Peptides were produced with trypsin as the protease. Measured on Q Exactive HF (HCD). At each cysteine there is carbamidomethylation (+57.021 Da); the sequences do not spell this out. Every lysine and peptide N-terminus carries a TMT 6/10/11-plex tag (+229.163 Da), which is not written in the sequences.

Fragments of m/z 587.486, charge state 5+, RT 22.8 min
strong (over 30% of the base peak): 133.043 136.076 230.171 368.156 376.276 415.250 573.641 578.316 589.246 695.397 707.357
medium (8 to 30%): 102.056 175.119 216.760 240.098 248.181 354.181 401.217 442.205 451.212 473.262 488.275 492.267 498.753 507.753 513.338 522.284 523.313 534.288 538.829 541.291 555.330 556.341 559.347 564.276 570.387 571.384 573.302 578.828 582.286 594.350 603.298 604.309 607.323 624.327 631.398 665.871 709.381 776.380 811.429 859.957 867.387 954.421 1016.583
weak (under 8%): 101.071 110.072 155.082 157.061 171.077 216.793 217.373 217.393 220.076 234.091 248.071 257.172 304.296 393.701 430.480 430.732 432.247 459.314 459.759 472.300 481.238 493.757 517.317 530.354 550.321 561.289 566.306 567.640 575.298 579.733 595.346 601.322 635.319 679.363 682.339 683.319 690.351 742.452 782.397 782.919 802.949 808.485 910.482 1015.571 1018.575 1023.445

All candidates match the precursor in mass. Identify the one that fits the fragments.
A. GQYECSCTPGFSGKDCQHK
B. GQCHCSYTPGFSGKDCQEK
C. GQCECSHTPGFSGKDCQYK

Pick A, GQYECSCTPGFSGKDCQHK.

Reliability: firm
Interpreted peaks:
* 101.071 = imm. Q
* 102.056 = imm. E
* 110.072 = imm. H
* 133.043 = imm. C(cam)
* 136.076 = imm. Y
* 230.171 = cleaved tag
* 257.172 = y2 2+
* 376.276 = y1
* 401.217 = y4 2+
* 415.250 = b2
* 473.262 = y8 3+
* 513.338 = y2
* 522.284 = y9 3+
* 541.291 = y10 3+
* 550.321 = a3
* 561.289 = b3-NH3
* 573.641 = y11 3+
* 578.316 = b3
* 607.323 = y12 3+
* 665.871 = y7 2+
* 679.363 = a4
* 707.357 = b4
* 709.381 = y8 2+
* 782.919 = y9 2+
* 811.429 = y10 2+
* 859.957 = y11 2+
* 867.387 = b5
* 910.482 = y12 2+
* 954.421 = b6